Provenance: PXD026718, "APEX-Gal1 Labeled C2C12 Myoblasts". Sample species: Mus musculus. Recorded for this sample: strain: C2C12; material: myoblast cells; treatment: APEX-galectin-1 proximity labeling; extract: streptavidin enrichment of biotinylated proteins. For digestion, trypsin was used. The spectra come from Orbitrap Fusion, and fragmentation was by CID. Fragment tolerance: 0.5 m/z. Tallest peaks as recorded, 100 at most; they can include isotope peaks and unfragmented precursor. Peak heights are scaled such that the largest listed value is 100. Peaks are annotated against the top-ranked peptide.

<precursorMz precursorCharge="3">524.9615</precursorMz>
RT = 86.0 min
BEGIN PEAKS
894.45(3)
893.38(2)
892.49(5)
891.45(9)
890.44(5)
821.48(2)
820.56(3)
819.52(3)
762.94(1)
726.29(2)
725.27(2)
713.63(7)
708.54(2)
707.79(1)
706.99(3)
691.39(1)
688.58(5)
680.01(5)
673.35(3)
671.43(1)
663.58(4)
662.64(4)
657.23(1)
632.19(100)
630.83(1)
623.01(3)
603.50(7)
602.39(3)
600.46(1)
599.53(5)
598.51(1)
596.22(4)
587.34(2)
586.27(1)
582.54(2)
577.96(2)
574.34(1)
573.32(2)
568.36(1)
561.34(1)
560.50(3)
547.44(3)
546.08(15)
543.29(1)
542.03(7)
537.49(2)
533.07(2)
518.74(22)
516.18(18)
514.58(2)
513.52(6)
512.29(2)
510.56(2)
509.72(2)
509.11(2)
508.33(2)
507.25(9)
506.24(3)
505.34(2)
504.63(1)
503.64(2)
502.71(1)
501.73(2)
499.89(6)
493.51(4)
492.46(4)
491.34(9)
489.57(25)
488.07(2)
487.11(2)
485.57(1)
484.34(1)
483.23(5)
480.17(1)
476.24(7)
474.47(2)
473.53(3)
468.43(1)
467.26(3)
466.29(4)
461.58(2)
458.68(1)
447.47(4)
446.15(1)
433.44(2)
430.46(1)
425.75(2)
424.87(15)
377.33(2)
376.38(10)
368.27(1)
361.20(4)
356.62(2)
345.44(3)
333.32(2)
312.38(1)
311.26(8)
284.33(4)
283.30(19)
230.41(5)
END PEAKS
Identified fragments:
m/z 376.38: y1 +K[TMT6plex]
m/z 491.34: y2 +D
m/z 424.87: y3^2 +K[TMT6plex]
m/z 489.57: y4^2 +E
m/z 546.08: y5^2 +L
m/z 603.50: y6^2 +D
m/z 632.19: y7^2 +G
m/z 713.63: y8^2 +Y
m/z 311.26: b2 +FY
m/z 483.23: b4 +GD
m/z 596.22: b5 +L
m/z 725.27: b6 +E
m/z 283.30: a2
m/z 377.33: y1 13C
m/z 484.34: b4 13C
m/z 492.46: y2 13C
Assignment: FYGDLEK[TMT6plex]DK[TMT6plex] (secure, 99%)
Elemental formula: C67[13C]8H115N13[15N]2O21; Calculated monoisotopic mass: 1571.8601 Da; Mass error: +1.6 ppm; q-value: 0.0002; Protein match: Calreticulin (Calr, P14211); Protein positions: 56-64; Neutral mass: 1571.863 Da; Order taken from the database: none